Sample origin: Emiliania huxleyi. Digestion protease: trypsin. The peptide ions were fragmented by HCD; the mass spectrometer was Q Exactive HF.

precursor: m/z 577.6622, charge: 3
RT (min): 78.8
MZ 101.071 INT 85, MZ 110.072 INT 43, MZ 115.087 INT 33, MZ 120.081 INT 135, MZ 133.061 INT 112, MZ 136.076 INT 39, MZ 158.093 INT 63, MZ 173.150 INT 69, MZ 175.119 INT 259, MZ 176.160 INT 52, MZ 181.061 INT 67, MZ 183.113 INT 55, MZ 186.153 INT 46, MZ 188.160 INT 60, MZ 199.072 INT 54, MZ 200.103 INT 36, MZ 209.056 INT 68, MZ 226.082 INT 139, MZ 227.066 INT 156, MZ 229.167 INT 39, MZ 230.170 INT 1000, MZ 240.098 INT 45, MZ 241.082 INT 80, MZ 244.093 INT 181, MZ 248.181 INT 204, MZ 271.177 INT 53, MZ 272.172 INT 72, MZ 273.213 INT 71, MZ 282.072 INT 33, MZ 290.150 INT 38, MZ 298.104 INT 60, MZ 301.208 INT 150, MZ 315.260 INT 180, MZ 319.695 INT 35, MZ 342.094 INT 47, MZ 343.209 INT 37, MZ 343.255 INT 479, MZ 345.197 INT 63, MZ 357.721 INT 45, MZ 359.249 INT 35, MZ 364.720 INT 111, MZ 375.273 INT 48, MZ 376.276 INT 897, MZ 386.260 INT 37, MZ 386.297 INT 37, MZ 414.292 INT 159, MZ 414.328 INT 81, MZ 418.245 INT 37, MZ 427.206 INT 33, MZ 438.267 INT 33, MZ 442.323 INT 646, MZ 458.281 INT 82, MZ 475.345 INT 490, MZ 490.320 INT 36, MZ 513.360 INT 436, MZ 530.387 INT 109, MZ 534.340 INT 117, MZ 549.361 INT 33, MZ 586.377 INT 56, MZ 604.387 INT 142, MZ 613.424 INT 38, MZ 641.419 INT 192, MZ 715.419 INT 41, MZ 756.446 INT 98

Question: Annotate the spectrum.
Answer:
ion	m/z
y1 +K(+229.16)	376.276
y2 +V	475.345
y3 +E	604.387
b1 +(+229.16)-L	343.255
b2 +V	442.323
b3 +A	513.360
b4 +Q	641.419
b5 +D	756.446
y1-NH3	359.249
y3-H2O	586.377
y4-NH3	715.419
y4-H2O^2	357.721
a1	315.260
a2	414.328
a4	613.424
AQ internal	200.103
QD internal	244.093
imm. Q	101.071
whole tag	230.170

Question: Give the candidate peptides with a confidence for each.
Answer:
* (+229.16)-LVAQDQDQEVK(+229.16), probability 0.99

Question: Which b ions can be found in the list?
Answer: b1, b2, b3, b4 and b5.

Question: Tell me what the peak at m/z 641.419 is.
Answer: mz=641.419; ion=b4; description=the first 4 residues (LVAQ), charge 1+

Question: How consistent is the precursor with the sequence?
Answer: The error is +1.8 ppm relative to the theoretical m/z of 577.6611.